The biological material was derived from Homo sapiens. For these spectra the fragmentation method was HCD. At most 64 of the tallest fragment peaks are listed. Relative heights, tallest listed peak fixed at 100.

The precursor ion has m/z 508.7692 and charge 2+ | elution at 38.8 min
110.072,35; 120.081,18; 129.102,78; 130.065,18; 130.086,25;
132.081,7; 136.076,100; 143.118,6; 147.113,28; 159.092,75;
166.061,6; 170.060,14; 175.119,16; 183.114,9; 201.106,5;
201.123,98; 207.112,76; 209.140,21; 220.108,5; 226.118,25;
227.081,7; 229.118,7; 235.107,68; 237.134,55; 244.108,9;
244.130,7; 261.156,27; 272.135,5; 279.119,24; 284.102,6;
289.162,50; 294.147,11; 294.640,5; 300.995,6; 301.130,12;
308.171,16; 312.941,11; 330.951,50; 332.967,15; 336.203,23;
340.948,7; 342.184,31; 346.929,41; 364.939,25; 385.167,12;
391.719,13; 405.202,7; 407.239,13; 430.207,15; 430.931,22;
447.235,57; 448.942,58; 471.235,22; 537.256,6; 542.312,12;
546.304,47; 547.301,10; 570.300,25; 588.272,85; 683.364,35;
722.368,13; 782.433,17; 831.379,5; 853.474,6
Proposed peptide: YAVHVWNK
Certainty: almost certain, 99%
Mods: none; Molecular formula: C49H69N13O11; Explained intensity: 57%; Cleavages seen: 7 of 7; Source protein: Lactosylceramide 4-alpha-galactosyltransferase (A4GALT, Q9NPC4); Protein positions: 312-319; Species: Homo sapiens; Precursor neutral mass: 1015.524 Da; Stretches of unproven order: none
Fragment matches: imm. Y 136.076; y1-H2O 129.102; a2 207.112; imm. W 159.092; b2 235.107; y3 447.235; internal VH 237.134; y4 546.304; y5 683.364; imm. H 110.072; y5 2+ 342.184; y1 147.113; y2 261.156; y1-NH3 130.086; b5 570.300; internal VHV 336.203; b4 471.235; internal VH-CO 209.140; y6 782.433; internal AVH 308.171; y3-NH3 430.207; internal AVHV 407.239; y6 2+ 391.719; internal WN 301.130; a5 542.312; y2-NH3 244.130; internal HVWN 537.256; y7 853.474